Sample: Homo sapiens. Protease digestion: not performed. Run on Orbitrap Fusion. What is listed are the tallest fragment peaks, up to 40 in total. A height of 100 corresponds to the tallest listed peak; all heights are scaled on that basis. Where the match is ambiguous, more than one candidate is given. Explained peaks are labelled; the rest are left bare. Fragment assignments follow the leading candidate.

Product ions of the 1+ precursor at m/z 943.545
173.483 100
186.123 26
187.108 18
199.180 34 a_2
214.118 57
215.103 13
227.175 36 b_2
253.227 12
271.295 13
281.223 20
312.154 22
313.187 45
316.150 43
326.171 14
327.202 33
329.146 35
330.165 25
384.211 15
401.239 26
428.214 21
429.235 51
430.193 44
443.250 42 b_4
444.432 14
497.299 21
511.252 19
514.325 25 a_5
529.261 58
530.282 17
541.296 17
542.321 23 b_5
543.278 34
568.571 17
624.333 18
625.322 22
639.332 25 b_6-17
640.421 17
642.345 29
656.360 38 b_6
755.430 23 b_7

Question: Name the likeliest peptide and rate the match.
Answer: ILTDVNVVA [fairly confident, 95%]

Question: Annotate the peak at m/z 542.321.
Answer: For m/z 542.321, the assignment is b_5: the first 5 residues (ILTDV), charge 1+.